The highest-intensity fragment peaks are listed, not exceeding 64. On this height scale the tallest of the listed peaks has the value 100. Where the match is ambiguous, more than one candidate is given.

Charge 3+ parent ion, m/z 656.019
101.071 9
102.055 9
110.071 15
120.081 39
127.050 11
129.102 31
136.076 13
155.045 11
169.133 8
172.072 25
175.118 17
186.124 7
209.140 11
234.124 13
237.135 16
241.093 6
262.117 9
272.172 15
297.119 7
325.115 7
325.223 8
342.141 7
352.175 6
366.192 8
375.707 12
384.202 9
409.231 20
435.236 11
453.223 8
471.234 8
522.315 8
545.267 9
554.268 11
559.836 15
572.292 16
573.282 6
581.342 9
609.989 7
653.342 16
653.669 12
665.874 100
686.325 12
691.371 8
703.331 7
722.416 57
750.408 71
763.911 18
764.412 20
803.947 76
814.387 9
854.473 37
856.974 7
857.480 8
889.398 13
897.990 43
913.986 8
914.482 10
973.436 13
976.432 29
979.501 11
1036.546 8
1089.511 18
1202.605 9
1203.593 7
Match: GNSTYLPDRVLPMLPHR
How sure: 99%
Competing matches: none close
PTMs: none; Protein match: Ribonuclease R (rnr, B2UQL2); Protein positions: 333-349; Organism: Akkermansia muciniphila
Annotated peaks:
175.118	y1
409.231	y3
522.315	y4
750.408	y6
375.707	y6^2
559.836	y9^2
665.874	y11^2
722.416	y12^2
803.947	y13^2
854.473	y14^2
897.990	y15^2
172.072	b2
155.045	b2-NH3
241.093	b3-H2O
342.141	b4-H2O
581.342	internal PDRVL
110.071	imm(H)
136.076	imm(Y)
Another precursor seems to contribute: HVFSTNQENFLMDGKPVKIISGEMHYPR, 5+, precursor 655.73. Ions: b2 237.135, y2 272.172, b3 384.202, y3 435.236, b4 471.234, y4 572.292, b6 686.325, y5 703.331, b7 814.387, y7 889.398, y8 976.432, y9 1089.511, y10 1202.605

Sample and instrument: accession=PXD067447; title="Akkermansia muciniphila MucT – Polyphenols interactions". Sample species: Akkermansia muciniphila ATCC BAA-835. Digestion enzyme: trypsin. The peptide ions were fragmented by HCD; the mass spectrometer was Orbitrap Exploris 480.